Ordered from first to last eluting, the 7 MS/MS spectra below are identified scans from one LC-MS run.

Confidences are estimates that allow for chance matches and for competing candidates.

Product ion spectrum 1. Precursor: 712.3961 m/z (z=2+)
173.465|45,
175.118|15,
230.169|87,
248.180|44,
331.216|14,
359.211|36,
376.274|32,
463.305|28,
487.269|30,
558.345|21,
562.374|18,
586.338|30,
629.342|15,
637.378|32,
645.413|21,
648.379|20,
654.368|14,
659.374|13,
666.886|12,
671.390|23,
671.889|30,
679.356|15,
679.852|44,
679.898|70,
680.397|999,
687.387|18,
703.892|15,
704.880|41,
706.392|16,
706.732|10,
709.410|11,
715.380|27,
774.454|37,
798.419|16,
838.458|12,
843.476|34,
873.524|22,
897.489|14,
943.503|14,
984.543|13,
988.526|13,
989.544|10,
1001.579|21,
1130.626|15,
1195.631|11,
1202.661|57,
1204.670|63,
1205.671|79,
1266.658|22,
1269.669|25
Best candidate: [TMT6plex]-EQVEM[Oxidation]VSK[TMT6plex] (fairly high)
Annotated peaks: 230.169 tag ion; 331.216 a1; 359.211 b1; 376.274 y1; 463.305 y2; 487.269 b2; 558.345 a3; 562.374 y3; 586.338 b3; 645.413 y4-CH4SO; 680.397 precursor-CH4SO++; 687.387 a4; 709.410 y4; 715.380 b4; 774.454 y5-CH4SO; 798.419 b5-CH4SO; 838.458 y5; 873.524 y6-CH4SO; 897.489 b6-CH4SO; 1001.579 y7-CH4SO

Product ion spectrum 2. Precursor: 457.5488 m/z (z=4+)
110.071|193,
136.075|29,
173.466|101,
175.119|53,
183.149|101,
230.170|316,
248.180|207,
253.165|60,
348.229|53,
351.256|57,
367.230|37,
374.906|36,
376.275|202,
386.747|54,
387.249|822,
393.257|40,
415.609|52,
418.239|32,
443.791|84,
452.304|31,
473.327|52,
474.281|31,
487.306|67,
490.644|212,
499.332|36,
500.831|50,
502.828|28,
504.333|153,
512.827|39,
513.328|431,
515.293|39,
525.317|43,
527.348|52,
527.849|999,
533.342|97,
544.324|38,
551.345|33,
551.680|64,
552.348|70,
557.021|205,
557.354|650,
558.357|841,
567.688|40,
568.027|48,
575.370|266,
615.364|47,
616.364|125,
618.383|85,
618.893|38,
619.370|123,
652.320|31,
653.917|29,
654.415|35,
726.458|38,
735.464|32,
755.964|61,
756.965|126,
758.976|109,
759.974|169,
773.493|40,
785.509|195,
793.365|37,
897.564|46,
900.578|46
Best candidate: [TMT6plex]-AK[TMT6plex]DIRPIAQK[TMT6plex] (high)
Annotated peaks: 230.170 tag ion; 348.229 b5+++; 376.275 y1; 387.249 b3++; 393.257 y5++; 443.791 b4++; 487.306 y2-NH3; 504.333 y2; 513.328 b5-NH3++; 527.849 y7++; 575.370 y3; 653.917 b8-NH3++; 654.415 b8-NH3++ M+1; 726.458 b9++; 773.493 b3; 785.509 y5

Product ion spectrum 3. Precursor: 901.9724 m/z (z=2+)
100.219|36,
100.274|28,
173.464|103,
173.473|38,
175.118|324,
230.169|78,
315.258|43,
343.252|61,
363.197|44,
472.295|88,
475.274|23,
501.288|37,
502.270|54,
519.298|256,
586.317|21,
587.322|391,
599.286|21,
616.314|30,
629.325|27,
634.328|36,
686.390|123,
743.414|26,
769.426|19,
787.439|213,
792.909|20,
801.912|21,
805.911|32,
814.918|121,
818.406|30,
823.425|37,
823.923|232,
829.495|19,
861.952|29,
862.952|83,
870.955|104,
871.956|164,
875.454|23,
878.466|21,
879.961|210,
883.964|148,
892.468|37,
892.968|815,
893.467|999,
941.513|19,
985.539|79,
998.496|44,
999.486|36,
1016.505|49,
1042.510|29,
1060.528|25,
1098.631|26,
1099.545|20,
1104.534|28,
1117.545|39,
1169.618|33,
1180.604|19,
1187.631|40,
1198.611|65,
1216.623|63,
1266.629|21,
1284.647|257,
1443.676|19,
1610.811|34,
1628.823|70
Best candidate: [TMT6plex]-IEDVTPTPSDSTRR (high)
Annotated peaks: 175.118 y1; 230.169 tag ion; 315.258 a1; 343.252 b1; 472.295 b2; 501.288 y4-H2O; 502.270 y4-NH3; 519.298 y4; 587.322 b3; 616.314 y5-H2O; 634.328 y5; 686.390 b4; 769.426 b5-H2O; 787.439 b5; 805.911 b13-H2O++; 814.918 b13++; 818.406 y7; 892.968 precursor-H2O++; 893.467 precursor-NH3++; 985.539 b7; 998.496 y9-H2O; 999.486 y9-NH3; 1016.505 y9; 1099.545 y10-H2O; 1117.545 y10; 1169.618 b9; 1198.611 y11-H2O; 1216.623 y11; 1266.629 b10-H2O; 1284.647 b10; 1443.676 y13-NH3; 1610.811 b13-H2O; 1628.823 b13

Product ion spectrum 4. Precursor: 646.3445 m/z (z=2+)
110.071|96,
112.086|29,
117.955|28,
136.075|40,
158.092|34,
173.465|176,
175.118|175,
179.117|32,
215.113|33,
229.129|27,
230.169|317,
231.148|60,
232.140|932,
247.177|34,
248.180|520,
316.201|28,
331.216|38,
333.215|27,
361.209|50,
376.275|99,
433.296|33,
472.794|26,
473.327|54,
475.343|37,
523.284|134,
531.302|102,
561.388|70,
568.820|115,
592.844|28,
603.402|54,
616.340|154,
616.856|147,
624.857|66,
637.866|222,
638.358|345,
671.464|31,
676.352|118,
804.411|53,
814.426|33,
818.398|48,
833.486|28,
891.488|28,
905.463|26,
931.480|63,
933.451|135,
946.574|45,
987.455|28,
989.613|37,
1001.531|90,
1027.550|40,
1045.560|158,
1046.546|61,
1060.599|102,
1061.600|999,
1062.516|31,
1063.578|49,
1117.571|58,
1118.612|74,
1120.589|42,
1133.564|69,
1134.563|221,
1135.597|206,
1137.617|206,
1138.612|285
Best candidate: [TMT6plex]-MLSDQEIAR (fairly high)
Annotated peaks: 112.086 R-NH3 immonium; 158.092 y1-NH3; 175.118 y1; 229.129 y2-NH3; 230.169 tag ion; 333.215 a1; 361.209 b1; 616.340 y5; 676.352 b4; 804.411 b5; 818.398 y7; 905.463 a6; 931.480 y8; 933.451 b6; 1046.546 b7; 1117.571 b8

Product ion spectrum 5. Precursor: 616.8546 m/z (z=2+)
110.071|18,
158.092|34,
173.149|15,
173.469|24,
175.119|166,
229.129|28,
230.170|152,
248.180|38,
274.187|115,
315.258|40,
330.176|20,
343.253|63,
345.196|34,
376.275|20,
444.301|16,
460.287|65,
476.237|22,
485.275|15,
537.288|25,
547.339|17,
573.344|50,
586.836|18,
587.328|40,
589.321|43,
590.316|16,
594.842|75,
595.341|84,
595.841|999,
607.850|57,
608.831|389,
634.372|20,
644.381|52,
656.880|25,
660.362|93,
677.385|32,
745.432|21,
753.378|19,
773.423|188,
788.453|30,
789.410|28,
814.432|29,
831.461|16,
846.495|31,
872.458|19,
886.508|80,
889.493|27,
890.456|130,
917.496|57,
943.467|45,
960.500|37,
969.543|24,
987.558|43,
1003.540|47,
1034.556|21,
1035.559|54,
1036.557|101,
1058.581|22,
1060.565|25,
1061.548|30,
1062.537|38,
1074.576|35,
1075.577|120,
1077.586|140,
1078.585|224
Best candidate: [TMT6plex]-LTEAELTAR (high)
Annotated peaks: 158.092 y1-NH3; 175.119 y1; 229.129 y2-NH3; 230.170 tag ion; 315.258 a1; 330.176 y3-NH3; 343.253 b1; 444.301 b2; 460.287 y4; 573.344 b3; 607.850 precursor-H2O++; 644.381 b4; 660.362 y6; 745.432 a5; 773.423 b5; 789.410 y7; 886.508 b6; 890.456 y8; 969.543 b7-H2O; 987.558 b7

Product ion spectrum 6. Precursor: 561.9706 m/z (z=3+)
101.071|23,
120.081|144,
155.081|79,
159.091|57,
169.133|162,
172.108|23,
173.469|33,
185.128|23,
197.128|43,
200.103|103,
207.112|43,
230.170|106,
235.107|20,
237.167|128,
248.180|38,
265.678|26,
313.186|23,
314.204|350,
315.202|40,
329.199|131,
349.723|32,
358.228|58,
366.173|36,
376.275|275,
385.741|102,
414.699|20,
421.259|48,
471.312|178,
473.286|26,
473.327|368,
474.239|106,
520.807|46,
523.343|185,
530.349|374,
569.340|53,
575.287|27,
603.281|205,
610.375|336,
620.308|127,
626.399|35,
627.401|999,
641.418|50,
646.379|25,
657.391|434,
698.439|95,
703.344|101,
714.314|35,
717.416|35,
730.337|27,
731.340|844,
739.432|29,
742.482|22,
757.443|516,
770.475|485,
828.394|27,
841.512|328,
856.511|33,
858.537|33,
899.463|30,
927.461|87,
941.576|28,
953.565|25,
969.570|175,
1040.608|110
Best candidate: [TMT6plex]-EDEQPVFSFK[TMT6plex] (high)
Annotated peaks: 101.071 Q immonium; 120.081 F immonium; 230.170 tag ion; 376.275 y1; 474.239 b2; 523.343 y2; 575.287 a3; 603.281 b3; 610.375 y3; 703.344 a4; 714.314 b4-NH3; 731.340 b4; 739.432 y4-H2O; 757.443 y4; 828.394 b5; 856.511 y5; 899.463 a6; 927.461 b6; 953.565 y6

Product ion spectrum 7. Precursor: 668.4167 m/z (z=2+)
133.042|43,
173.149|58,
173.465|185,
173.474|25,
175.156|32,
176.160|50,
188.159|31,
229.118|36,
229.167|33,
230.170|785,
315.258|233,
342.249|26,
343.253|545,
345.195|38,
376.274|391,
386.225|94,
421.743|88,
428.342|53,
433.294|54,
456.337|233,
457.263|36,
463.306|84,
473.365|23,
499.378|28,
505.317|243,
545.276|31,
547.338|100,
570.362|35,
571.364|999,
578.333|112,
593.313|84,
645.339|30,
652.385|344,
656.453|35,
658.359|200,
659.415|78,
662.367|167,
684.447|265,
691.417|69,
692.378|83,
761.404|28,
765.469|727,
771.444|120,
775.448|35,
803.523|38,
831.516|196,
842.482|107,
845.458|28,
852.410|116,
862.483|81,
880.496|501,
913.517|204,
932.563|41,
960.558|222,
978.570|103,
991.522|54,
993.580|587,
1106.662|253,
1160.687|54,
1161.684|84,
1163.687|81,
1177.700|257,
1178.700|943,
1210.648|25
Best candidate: [TMT6plex]-LIDLFEK[TMT6plex] (high)
Annotated peaks: 229.118 ID internal; 230.170 tag ion; 315.258 a1; 343.253 b1; 376.274 y1; 428.342 a2; 456.337 b2; 505.317 y2; 571.364 b3; 652.385 y3; 656.453 a4; 659.415 precursor-H2O++; 684.447 b4; 765.469 y4; 803.523 a5; 831.516 b5; 862.483 y5-H2O; 880.496 y5; 932.563 a6; 960.558 b6; 993.580 y6

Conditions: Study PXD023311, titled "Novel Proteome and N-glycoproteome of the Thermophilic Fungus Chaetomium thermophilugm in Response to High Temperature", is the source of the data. Sampled organism(s): Thermochaetoides thermophila. Sample details: strain: CGMCC 3.17990; material: mycelium; medium: CCM medium; time: 3 days growth; temperature: 30, 50 and 55 °C mixed in one TMT set; fraction: 10. The peptides result from digestion with trypsin. Note that the data were acquired on Q Exactive Plus with HCD fragmentation.